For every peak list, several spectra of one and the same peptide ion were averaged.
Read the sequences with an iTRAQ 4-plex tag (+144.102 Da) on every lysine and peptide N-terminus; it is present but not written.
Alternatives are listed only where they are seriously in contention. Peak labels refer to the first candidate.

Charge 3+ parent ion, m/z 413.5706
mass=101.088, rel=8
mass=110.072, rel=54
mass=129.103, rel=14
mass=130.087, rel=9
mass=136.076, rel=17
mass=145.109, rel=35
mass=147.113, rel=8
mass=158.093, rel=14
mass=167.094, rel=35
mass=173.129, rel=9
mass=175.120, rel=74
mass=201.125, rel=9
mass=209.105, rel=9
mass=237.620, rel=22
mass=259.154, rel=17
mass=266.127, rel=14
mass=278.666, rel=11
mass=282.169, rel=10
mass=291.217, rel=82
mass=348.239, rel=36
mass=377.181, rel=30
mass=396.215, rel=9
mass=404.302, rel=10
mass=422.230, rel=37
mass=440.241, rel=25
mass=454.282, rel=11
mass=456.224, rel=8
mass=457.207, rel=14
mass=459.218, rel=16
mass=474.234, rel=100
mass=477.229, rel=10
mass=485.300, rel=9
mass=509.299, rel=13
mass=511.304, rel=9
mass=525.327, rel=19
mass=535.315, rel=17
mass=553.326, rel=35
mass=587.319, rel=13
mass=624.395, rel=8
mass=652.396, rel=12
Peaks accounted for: 175.120 -> y1, 377.181 -> y3, 474.234 -> y4, 237.620 -> y4²⁺, 587.319 -> y5, 282.169 -> b1, 440.241 -> b3, 553.326 -> b4, 652.396 -> b5, 158.093 -> y1-NH3, 456.224 -> y4-H2O, 457.207 -> y4-NH3, 422.230 -> b3-H2O, 535.315 -> b4-H2O, 525.327 -> a4, 624.395 -> a5, 110.072 -> imm H, 145.109 -> tag ion
First choice: HGTLVLPSDR (confident)
Modified residues: only the fixed ones; Calculated monoisotopic mass: 1237.6901 Da; Share of listed intensity explained: 59%; Bond coverage: 7 of 9

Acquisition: Material from Plasmodium falciparum was analysed. Ion dissociation was performed by HCD.